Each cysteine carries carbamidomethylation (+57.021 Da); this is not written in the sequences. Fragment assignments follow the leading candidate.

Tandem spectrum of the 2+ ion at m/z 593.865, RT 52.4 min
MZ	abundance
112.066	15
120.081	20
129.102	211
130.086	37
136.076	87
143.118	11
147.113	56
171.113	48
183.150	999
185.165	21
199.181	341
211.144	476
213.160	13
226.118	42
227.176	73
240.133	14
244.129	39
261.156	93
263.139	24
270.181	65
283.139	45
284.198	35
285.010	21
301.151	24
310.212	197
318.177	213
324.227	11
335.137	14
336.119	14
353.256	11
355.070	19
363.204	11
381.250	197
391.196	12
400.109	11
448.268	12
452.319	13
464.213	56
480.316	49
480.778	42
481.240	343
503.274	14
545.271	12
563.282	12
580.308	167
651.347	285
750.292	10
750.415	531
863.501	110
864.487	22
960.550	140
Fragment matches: 147.113 y1 +K | 261.156 y2 +N | 318.177 y3 +G | 481.240 y4 +Y | 580.308 y5 +V | 651.347 y6 +A | 750.415 y7 +V | 863.501 y8 +I | 960.550 y9 +P | 480.778 y9^2 | 227.176 b2 +LL | 324.227 b3 +P | 129.102 y1-18 | 130.086 y1-17 | 244.129 y2-17 | 301.151 y3-17 | 464.213 y4-17 | 563.282 y5-17 | 199.181 a2 | 143.118 int(VA-28) | 171.113 int(VA) | 183.150 int(LP-28) | 185.165 int(IV-28) | 211.144 int(LP) | 213.160 int(IV) | 263.139 int(VY) | 270.181 int(VAV) | 284.198 int(IVA) | 310.212 int(PIV) | 335.137 int(YGN) | 381.250 int(PIVA) | 391.196 int(AVYG) | 480.316 int(PIVAV) | 136.076 Imm-Y
Suggested sequence: LLPIVAVYGNK, 0.99
Mods: none
Formula: C57H95N13O14
Neutral mass: 1185.715 Da
Order taken from the database: none

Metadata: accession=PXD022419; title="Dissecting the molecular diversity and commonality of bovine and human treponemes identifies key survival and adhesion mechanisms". Sample details: organism: Treponema pedis; material: cell pellet. Cleaved with trypsin. Recorded on Q Exactive.